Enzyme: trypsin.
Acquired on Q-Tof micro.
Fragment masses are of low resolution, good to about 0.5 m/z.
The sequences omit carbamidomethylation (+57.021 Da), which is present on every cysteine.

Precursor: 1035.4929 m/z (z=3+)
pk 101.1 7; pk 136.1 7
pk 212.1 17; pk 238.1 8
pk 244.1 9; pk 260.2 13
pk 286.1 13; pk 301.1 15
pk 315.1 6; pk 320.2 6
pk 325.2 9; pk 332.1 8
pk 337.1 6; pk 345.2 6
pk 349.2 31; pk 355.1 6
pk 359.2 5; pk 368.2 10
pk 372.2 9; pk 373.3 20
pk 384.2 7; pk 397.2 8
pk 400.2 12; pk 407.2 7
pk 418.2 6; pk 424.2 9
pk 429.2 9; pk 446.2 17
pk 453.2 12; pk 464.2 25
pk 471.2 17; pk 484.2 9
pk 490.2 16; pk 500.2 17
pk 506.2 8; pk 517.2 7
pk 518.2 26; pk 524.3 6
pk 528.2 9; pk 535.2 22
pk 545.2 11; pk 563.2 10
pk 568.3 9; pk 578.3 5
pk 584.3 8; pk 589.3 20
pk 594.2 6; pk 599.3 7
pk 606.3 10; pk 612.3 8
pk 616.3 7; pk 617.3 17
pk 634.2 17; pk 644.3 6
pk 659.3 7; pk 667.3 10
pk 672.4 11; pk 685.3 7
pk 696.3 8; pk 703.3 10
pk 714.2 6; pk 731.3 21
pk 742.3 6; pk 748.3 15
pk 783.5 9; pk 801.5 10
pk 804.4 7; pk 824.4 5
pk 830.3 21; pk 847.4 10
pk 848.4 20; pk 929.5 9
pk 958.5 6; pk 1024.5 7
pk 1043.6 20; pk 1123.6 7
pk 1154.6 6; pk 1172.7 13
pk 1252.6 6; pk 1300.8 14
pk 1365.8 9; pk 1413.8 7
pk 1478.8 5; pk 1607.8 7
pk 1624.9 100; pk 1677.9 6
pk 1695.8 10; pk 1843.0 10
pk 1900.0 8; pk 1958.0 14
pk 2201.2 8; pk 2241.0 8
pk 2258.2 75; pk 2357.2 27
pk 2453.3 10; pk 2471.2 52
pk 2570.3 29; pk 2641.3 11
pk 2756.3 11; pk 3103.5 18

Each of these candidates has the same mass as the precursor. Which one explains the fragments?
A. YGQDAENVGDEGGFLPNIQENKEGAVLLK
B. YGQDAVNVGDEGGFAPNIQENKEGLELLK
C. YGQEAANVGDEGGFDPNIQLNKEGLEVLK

B, namely YGQDAVNVGDEGGFAPNIQENKEGLELLK. Looking at matched b and y ions, we get 11 for A, 28 for B and 8 for C.

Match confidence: 99%
Labelled peaks: 260.2 -> y2, 332.1 -> b3-NH3, 349.2 -> b3, 373.3 -> y3, 424.2 -> b8^2, 446.2 -> b4-H2O, 464.2 -> b4, 484.2 -> y4-H2O, 517.2 -> b5-H2O, 518.2 -> b5-NH3, 535.2 -> b5, 606.3 -> a6, 616.3 -> b6-H2O, 617.3 -> b6-NH3, 634.2 -> b6, 672.4 -> y6, 731.3 -> b7-NH3, 748.3 -> b7, 783.5 -> y7-H2O, 801.5 -> y7, 824.4 -> y23^3, 830.3 -> b8-NH3, 847.4 -> b8, 848.4 -> y15^2, 929.5 -> y8, 1043.6 -> y9, 1154.6 -> y10-H2O, 1172.7 -> y10, 1300.8 -> y11, 1413.8 -> y12, 1607.8 -> y14-NH3, 1624.9 -> y14, 1677.9 -> y15-H2O, 1695.8 -> y15, 1843.0 -> y16, 1900.0 -> y17, 2201.2 -> y20, 2258.2 -> y21, 2357.2 -> y22, 2453.3 -> y23-H2O, 2471.2 -> y23, 2570.3 -> y24, 2641.3 -> y25, 2756.3 -> y26